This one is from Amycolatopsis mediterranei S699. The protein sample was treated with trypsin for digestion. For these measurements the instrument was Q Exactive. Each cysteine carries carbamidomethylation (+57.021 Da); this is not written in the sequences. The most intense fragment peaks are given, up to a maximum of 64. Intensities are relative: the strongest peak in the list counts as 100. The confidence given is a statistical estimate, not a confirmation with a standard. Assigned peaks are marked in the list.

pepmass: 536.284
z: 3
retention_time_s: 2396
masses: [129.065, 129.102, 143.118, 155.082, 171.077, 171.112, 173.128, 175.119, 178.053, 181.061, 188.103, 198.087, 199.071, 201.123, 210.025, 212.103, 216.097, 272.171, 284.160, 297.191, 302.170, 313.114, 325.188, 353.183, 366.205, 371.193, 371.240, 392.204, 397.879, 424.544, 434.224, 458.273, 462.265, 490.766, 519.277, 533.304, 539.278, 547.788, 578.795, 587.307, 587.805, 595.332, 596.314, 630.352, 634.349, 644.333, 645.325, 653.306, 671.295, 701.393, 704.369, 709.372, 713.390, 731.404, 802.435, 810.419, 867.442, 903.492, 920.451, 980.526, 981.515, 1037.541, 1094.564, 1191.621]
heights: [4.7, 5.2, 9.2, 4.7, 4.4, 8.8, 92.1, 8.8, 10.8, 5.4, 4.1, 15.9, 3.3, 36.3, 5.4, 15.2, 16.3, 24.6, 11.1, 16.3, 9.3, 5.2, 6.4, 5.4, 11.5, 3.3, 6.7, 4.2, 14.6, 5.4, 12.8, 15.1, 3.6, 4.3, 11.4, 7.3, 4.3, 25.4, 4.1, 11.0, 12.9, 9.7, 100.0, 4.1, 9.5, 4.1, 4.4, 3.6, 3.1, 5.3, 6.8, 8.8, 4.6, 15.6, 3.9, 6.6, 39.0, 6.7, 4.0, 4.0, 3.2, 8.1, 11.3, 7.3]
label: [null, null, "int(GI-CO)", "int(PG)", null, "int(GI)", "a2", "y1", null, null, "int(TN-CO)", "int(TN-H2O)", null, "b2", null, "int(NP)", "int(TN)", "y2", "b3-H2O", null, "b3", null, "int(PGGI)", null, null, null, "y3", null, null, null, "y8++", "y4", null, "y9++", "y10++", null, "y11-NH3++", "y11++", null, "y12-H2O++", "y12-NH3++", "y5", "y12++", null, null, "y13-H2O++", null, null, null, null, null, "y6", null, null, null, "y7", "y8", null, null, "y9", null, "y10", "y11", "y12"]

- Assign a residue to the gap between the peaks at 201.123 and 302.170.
  The spacing comes out at 101.047. That corresponds to threonine (T), residue mass 101.048.

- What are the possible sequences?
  {"SLTNPGGIGTNHSVPR": 0.99}

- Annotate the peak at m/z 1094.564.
  Peak at m/z 1094.564, assigned y11: the last 11 residues (GGIGTNHSVPR), charge 1+.